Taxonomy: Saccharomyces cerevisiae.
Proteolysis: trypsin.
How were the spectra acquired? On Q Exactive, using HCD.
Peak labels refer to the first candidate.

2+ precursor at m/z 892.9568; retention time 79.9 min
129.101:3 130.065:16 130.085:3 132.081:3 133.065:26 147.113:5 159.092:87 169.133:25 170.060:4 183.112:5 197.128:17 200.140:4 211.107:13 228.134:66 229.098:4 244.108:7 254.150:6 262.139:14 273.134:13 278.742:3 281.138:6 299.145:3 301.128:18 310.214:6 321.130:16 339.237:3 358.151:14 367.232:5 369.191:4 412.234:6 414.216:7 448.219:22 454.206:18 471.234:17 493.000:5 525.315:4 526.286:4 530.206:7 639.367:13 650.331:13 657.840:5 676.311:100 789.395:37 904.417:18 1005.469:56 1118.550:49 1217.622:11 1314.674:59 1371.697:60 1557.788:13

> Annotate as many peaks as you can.
y1 147.113
y2 262.139
y3 448.219
y5 676.311
y6 789.395
y7 904.417
y8 1005.469
y9 1118.550
y10 1217.622
y11 1314.674
y11^2+ 657.840
y12 1371.697
b2 228.134
b3 414.216
b4 471.234
y1-H2O 129.101
y1-NH3 130.085
b2-NH3 211.107
b4-NH3 454.206
b6-NH3 650.331
a2 200.140
internal-PV-CO 169.133
internal-PV 197.128
internal-PM 229.098
internal-WG 244.108
internal-GPV 254.150
internal-NW-CO 273.134
internal-NW 301.128
internal-PVL 310.214
internal-NWG 358.151
internal-GPVL 367.232
internal-PVLTD 526.286
internal-PMWD 530.206
internal-PVLTDL 639.367
imm W 159.092

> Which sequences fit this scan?
#1 INWGPVLTDLPMWDK (99%)